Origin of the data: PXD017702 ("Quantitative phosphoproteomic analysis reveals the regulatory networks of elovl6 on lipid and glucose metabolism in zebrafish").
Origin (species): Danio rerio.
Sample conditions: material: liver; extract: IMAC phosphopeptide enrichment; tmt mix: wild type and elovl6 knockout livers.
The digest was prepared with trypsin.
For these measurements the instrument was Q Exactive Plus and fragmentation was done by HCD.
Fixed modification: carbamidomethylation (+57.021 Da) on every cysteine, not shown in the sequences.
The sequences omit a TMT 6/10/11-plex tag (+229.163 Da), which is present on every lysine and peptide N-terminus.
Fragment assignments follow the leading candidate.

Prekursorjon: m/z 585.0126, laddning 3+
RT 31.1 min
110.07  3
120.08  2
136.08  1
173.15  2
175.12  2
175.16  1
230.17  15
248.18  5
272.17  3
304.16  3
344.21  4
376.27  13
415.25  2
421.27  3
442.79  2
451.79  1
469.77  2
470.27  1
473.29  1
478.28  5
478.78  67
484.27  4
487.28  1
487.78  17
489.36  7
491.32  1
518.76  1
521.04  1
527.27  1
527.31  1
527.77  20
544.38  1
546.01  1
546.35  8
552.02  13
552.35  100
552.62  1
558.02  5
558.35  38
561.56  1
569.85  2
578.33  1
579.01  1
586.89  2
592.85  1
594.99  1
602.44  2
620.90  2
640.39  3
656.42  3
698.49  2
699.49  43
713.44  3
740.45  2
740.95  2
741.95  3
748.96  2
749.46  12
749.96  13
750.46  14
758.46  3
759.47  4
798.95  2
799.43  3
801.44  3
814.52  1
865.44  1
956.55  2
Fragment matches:
intact tag 230.17
b1 344.21
y1 376.27
b2 415.25
b4-98^2 421.27
internal-KD 473.29
b5-98^2 478.78
b3-98 484.27
y2 489.36
b5-18^2 518.76
b6-98^2 527.31
b5^2 527.77
prec-98^3 552.35
prec-18^3 579.01
y3 602.44
y7-98^2 620.90
b8-98^2 640.39
y8-98^2 656.42
y4 699.49
y5 814.52
b5-98 956.55
Peptide call: NAS[Phospho]KDPLIK (99%)
Modified residues: phosphorylation on S3; Precursor mass error: +0.3 ppm; Intensity explained: 59%; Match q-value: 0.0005; Taxon: Danio rerio; Precursor neutral mass: 1752.016 Da; Residues the ladder does not order: S3-K4